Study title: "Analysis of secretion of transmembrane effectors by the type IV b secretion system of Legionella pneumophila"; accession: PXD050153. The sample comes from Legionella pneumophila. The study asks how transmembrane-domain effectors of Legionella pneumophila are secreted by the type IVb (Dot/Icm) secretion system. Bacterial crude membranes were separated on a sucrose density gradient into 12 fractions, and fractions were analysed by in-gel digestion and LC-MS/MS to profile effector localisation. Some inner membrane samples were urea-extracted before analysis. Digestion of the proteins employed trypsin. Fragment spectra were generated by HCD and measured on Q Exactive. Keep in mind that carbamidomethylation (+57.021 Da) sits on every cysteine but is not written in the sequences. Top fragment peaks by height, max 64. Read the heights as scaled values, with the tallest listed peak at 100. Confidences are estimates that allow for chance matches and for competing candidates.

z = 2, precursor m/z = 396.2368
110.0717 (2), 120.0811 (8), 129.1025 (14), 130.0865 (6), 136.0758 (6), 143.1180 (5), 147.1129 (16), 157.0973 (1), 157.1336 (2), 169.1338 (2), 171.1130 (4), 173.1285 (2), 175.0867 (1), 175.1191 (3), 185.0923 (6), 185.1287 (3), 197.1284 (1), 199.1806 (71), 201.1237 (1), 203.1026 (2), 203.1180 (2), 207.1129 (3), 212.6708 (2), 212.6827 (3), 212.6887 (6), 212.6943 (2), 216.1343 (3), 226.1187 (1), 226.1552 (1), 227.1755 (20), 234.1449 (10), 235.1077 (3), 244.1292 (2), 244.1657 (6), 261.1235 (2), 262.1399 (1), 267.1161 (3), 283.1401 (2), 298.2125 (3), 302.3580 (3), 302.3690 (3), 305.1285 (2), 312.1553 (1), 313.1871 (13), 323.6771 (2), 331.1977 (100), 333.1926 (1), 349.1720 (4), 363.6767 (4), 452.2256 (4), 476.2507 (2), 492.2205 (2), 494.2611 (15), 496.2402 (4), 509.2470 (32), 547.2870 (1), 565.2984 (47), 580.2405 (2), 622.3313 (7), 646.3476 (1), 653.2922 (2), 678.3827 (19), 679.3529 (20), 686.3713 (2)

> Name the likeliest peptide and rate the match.
LLAYPSK
Match confidence: confident
Alternatives: none in contention

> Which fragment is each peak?
129.1025 y1-H2O, 130.0865 y1-NH3, 136.0758 Y immonium, 147.1129 y1, 157.0973 int. PS-CO, 157.1336 int. LA-CO, 185.0923 int. PS, 185.1287 int. LA, 199.1806 a2, 207.1129 int. AY-CO, 216.1343 y2-H2O, 227.1755 b2, 234.1449 y2, 235.1077 int. AY, 261.1235 int. YP, 298.2125 b3, 313.1871 y3-H2O, 331.1977 y3, 476.2507 y4-H2O, 494.2611 y4, 547.2870 y5-H2O, 565.2984 y5, 678.3827 y6

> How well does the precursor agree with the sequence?
With a calculated m/z of 396.2367, the error comes to +0.2 ppm.

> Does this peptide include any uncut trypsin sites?
No missed cleavages.